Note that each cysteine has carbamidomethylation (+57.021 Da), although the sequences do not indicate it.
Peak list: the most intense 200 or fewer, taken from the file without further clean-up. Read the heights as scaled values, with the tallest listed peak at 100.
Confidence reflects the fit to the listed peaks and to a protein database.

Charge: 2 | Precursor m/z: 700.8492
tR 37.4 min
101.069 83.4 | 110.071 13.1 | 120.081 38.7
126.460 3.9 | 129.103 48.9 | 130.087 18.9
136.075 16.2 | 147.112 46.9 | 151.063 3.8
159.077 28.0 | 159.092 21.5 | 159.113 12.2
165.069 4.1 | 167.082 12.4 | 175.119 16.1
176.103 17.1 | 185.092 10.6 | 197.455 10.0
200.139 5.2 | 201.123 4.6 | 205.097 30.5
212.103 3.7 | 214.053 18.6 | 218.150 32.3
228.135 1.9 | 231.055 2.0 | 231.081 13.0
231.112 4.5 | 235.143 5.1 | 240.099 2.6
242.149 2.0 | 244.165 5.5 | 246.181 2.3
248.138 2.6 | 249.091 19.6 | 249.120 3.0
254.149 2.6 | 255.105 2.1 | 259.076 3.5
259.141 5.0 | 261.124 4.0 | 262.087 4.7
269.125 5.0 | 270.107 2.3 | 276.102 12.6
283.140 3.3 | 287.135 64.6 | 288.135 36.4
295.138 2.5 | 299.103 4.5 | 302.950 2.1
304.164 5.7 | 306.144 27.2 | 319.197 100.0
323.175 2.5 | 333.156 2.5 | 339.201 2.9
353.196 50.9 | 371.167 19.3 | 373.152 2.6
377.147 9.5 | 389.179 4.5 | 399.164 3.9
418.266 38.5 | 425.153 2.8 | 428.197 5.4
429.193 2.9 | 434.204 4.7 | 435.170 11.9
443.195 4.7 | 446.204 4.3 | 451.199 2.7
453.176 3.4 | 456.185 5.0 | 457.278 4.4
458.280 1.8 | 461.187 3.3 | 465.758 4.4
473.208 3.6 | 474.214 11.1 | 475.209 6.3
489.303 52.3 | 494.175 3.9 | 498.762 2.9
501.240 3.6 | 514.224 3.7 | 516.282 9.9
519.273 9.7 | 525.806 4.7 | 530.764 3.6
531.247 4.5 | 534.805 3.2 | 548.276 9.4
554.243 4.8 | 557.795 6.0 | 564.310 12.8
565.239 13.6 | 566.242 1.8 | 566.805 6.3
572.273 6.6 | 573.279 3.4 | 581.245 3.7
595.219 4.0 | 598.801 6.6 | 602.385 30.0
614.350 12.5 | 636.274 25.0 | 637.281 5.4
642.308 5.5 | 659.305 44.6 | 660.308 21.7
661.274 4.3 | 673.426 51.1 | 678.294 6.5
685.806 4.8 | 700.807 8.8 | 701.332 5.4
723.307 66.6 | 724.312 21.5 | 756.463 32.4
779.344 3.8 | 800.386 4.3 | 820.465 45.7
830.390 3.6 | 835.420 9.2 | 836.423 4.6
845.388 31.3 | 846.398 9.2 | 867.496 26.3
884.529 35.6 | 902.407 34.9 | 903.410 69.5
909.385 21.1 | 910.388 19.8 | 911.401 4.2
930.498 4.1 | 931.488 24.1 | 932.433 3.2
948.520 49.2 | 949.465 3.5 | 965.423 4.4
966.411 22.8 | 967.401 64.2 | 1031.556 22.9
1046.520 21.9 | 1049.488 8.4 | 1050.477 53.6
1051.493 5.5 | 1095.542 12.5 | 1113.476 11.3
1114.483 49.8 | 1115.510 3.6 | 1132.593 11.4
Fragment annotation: {"147.112": "y(1)", "218.150": "y(2)", "319.197": "y(3)", "418.266": "y(4)", "489.303": "y(5)", "602.385": "y(6)", "673.426": "y(7)", "820.465": "y(8)", "948.520": "y(9)", "1095.542": "y(10)", "548.276": "y(10)^2", "598.801": "y(11)^2", "205.097": "b(2)", "306.144": "b(3)", "453.176": "b(4)", "581.245": "b(5)", "129.103": "y(1)-H2O", "130.087": "y(1)-NH3", "200.139": "y(2)-H2O", "201.123": "y(2)-NH3", "756.463": "y(8)-CH4SO", "930.498": "y(9)-H2O", "931.488": "y(9)-NH3", "465.758": "y(9)-H2O^2", "1031.556": "y(10)-CH4SO", "516.282": "y(10)-CH4SO^2", "566.805": "y(11)-CH4SO^2", "389.179": "b(4)-CH4SO", "435.170": "b(4)-H2O", "965.423": "b(9)-H2O", "966.411": "b(9)-NH3", "377.147": "int TM(+15.99)Q", "494.175": "int M(+15.99)QM(+15.99)A", "101.069": "Imm-Q", "120.081": "Imm-F"}
Top candidate: GFTM(+15.99)QM(+15.99)ALAVTAK, 99%
Bonds covered: 11 of 12
Protein: Dolichol-phosphate mannosyltransferase subunit 1 (SMACR_08577, A0A8S8ZQR8)
Protein's organism: Sordaria macrospora
Measured neutral mass: 1399.684 Da
Stretches of unproven order: G1-F2

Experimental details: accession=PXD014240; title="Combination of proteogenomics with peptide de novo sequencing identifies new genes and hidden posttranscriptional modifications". Organism of origin: Sordaria macrospora. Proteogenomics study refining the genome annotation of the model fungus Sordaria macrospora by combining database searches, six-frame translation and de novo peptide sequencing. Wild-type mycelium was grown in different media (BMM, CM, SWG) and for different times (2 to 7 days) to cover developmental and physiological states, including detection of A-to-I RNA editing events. Conditions of this sample: strain: R19027 (wild type); genotype: wild type; genome: PRJNA391581; material: mycelium; time: 7 days; medium: BMM liquid medium; method: trypsin digestion, pH 8. Digested with trypsin.